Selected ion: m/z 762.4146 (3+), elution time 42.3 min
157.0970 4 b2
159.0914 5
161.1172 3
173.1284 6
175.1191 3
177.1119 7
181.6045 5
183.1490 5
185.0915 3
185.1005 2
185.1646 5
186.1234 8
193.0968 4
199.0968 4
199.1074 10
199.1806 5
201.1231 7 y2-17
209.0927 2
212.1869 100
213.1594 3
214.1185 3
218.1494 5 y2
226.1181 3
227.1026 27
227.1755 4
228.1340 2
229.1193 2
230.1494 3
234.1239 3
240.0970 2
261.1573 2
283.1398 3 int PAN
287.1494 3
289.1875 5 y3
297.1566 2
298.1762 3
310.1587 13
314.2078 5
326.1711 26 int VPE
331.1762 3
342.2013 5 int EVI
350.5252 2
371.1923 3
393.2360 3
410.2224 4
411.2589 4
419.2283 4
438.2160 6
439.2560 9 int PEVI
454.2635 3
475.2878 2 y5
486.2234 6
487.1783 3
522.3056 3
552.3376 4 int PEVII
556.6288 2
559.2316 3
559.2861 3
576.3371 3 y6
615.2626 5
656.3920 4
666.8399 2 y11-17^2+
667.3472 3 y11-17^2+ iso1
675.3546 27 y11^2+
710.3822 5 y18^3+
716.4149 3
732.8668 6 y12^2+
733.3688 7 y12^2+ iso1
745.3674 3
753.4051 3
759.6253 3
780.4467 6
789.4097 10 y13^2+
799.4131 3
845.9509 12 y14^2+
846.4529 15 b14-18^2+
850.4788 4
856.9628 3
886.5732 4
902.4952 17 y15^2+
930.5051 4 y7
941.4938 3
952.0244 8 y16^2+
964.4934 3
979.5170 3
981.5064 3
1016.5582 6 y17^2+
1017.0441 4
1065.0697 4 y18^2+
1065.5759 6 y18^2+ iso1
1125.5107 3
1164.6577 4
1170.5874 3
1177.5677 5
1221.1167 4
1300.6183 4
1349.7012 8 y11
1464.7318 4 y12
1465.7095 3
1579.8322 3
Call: GVPEVIIIDPANHK[+226.0776]TSVAAK - probable, 90%
PTMs: biotinylation on K14
Error: -1.3 ppm
Cleavages seen: 13 of 19
Measured neutral mass: 2284.222 Da
Order not fixed by the main ion series: G1-V2, P10-H13, S16-V17, A19-K20

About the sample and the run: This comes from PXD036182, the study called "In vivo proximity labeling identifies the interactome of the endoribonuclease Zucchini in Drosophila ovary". organism=Drosophila melanogaster. Conditions of this sample: material: ovary; extract: streptavidin-enriched biotinylated peptides. Enzyme used for proteolysis: trypsin. Peptides were fragmented with HCD and the spectra were recorded on Orbitrap Eclipse.